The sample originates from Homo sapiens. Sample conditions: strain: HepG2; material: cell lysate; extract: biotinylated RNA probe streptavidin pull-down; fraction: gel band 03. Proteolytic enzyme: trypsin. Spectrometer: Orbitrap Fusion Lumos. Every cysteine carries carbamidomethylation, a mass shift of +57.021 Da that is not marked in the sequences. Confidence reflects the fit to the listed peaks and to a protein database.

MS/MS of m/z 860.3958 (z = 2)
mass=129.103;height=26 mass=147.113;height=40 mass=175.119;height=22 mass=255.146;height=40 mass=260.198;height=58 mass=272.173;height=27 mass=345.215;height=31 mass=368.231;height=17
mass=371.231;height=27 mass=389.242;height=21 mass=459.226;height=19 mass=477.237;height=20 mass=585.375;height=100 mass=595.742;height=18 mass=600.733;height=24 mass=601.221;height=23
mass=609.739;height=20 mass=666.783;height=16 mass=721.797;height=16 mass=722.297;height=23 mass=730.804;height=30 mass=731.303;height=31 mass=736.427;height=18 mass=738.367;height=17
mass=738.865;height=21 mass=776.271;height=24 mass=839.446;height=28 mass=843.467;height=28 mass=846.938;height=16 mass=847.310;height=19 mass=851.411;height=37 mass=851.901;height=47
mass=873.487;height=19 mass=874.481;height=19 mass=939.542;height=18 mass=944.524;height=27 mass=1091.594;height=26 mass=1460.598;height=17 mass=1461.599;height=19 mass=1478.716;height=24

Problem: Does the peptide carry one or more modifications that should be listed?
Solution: Nope.

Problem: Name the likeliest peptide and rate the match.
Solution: EDSCHFAHSFIELK
Confidence in the match: 0.99
Not ruled out: none

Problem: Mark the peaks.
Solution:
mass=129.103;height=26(y1-H2O+) mass=147.113;height=40(y1+) mass=175.119;height=22(unassigned) mass=255.146;height=40(unassigned) mass=260.198;height=58(y2+) mass=272.173;height=27(unassigned) mass=345.215;height=31(unassigned) mass=368.231;height=17(unassigned)
mass=371.231;height=27(y3-H2O+) mass=389.242;height=21(y3+) mass=459.226;height=19(unassigned) mass=477.237;height=20(internal-SFIE) mass=585.375;height=100(unassigned) mass=595.742;height=18(unassigned) mass=600.733;height=24(b10-H2O++) mass=601.221;height=23(unassigned)
mass=609.739;height=20(b10++) mass=666.783;height=16(unassigned) mass=721.797;height=16(b12-H2O++) mass=722.297;height=23(b12-H2O++ isotope) mass=730.804;height=30(b12++) mass=731.303;height=31(b12++ isotope) mass=736.427;height=18(y6+) mass=738.367;height=17(y12++)
mass=738.865;height=21(y12++ isotope) mass=776.271;height=24(b6+) mass=839.446;height=28(unassigned) mass=843.467;height=28(unassigned) mass=846.938;height=16(unassigned) mass=847.310;height=19(b7+) mass=851.411;height=37(unassigned) mass=851.901;height=47(unassigned)
mass=873.487;height=19(y7+) mass=874.481;height=19(unassigned) mass=939.542;height=18(unassigned) mass=944.524;height=27(y8+) mass=1091.594;height=26(y9+) mass=1460.598;height=17(b12+) mass=1461.599;height=19(b12+ isotope) mass=1478.716;height=24(unassigned)

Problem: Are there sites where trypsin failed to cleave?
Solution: No missed cleavages.

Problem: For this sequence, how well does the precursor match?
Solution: The error is +2.8 ppm relative to the theoretical m/z of 860.3934.

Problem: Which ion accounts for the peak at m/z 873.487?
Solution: The identity of the m/z 873.487 peak is y7+: the last 7 residues (HSFIELK), charge 1+.

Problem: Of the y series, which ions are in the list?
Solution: y1, y2, y3, y6, y7, y8, y9 and y12.